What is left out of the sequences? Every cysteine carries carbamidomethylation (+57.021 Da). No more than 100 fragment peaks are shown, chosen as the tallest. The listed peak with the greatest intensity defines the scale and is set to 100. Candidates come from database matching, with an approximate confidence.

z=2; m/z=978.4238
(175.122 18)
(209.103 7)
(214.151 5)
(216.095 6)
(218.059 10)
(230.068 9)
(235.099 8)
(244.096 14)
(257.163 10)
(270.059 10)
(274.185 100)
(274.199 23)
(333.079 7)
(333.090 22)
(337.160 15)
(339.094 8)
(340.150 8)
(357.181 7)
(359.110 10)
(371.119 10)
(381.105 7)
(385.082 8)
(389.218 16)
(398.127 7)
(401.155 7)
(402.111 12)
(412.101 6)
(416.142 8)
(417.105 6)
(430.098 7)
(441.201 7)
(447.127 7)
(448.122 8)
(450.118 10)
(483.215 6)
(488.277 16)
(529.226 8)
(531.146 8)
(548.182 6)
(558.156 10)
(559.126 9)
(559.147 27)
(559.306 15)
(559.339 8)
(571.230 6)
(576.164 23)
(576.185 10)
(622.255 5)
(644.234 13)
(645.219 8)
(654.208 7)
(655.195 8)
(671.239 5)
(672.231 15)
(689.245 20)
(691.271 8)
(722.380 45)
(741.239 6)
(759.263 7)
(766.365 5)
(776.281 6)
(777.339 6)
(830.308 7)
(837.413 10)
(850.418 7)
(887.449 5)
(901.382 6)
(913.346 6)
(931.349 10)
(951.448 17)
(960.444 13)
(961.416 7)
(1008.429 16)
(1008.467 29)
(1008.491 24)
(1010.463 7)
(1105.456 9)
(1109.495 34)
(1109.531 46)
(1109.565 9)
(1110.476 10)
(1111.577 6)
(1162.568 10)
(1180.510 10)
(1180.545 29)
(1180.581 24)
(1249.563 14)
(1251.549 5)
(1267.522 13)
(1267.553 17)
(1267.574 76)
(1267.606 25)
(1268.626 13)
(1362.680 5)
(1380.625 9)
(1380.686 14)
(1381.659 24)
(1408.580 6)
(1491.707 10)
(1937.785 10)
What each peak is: 175.122 y1+, 274.185 y2+, 389.218 y3+, 488.277 y4+, 722.380 y6+, 837.413 y7+, 951.448 y8+, 1008.467 y9+, 1109.531 y10+, 1180.545 y11+, 1267.606 y12+, 1380.686 y13+, 218.059 b2+, 333.090 b3+, 447.127 b4+, 576.164 b5+, 689.245 b6+, 776.281 b7+, 257.163 y2-NH3+, 1162.568 y11-H2O+, 1249.563 y12-H2O+, 1362.680 y13-H2O+, 1491.707 y14-H2O+, 430.098 b4-NH3+, 558.156 b5-H2O+, 559.147 b5-NH3+, 671.239 b6-H2O+, 672.231 b6-NH3+, 759.263 b7-NH3+, 830.308 b8-NH3+, 931.349 b9-NH3+, 416.142 internal GDNE
Assignment: CGDNELSATGNDYAVDVR
Conf.: 0.99
Chemical formula: C78H122N24O33S; Theoretical neutral mass: 1954.8327 Da; Share of listed intensity explained: 45%; Bond coverage: 15 of 17; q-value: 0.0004; Precursor neutral mass: 1954.833 Da

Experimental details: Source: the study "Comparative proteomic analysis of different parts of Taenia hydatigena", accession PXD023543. The biological source of the sample is Taenia hydatigena. The digestion used trypsin. Recorded on TripleTOF 5600.